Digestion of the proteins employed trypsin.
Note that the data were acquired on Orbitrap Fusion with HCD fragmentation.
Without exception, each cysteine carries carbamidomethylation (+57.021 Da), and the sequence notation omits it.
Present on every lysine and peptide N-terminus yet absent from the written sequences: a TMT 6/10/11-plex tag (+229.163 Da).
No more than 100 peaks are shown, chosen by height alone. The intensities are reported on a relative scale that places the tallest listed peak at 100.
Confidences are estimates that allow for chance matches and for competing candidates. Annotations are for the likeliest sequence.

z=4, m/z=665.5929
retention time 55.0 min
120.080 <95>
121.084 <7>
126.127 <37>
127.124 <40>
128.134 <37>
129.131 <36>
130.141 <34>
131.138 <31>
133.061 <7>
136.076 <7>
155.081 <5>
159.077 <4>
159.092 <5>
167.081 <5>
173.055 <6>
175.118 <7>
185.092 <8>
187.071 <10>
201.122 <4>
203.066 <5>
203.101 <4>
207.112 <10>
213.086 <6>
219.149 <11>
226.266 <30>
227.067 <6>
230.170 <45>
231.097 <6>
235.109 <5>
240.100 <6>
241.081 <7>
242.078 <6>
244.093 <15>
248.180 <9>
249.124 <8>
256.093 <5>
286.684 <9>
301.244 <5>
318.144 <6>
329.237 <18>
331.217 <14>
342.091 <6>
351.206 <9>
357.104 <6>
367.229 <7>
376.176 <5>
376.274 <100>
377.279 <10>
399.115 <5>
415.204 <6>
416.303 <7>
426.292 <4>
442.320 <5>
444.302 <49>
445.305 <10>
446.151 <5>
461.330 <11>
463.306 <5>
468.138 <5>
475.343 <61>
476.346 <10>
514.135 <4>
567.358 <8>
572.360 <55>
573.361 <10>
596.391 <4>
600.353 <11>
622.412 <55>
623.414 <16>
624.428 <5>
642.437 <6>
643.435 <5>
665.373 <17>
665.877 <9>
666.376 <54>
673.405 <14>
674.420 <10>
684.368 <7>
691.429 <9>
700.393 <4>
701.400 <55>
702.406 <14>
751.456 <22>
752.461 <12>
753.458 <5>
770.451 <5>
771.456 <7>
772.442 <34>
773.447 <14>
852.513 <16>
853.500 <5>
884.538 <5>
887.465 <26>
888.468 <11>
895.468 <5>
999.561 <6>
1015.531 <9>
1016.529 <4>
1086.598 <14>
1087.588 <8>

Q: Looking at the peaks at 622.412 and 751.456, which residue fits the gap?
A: A difference of 129.044 is observed; it matches glutamate (E), residue mass 129.043.

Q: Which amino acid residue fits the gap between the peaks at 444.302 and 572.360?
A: Gap of 128.058 observed, consistent with residue mass 128.059 for glutamine (Q).

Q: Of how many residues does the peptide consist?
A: It contains 20 residues.

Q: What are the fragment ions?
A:
120.080 Imm-F
121.084 Imm-F isotope
126.127 reporter
127.124 reporter
128.134 reporter
129.131 reporter
130.141 reporter
131.138 reporter
159.077 SA internal
173.055 DG internal
187.071 AD internal
201.122 IS internal
203.066 DS internal
203.101 TE-CO internal
207.112 SF-CO internal
213.086 TE-H2O internal
230.170 whole tag
231.097 TE internal
235.109 SF internal
244.093 DQ internal
249.124 FT internal
331.217 b1+
367.229 y4-H2O++
376.274 y1+
377.279 y1+ isotope
416.303 a2+
426.292 b2-H2O+
444.302 b2+
445.305 b2+ isotope
475.343 y2+
476.346 y2+ isotope
572.360 b3+
573.361 b3+ isotope
600.353 y8++
622.412 y3+
623.414 y3+ isotope
673.405 a4+
684.368 b4-NH3+
701.400 b4+
702.406 b4+ isotope
751.456 y4+
752.461 y4+ isotope
753.458 y4+ 2nd isotope
772.442 b5+
773.447 b5+ isotope
852.513 y5+
887.465 b6+
888.468 b6+ isotope
999.561 y6+
1015.531 b7+
1016.529 b7+ isotope
1086.598 y7+

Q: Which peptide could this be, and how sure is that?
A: TIQEADQDGDSAISFTEFVK [confident, 99%]

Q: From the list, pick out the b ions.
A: b1, b2, b3, b4, b5, b6 and b7.

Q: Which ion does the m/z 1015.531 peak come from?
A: m/z 1015.531 is due to b7+, that is, the first 7 residues (TIQEADQ), charge 1+.

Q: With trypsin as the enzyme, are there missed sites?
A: No missed cleavages.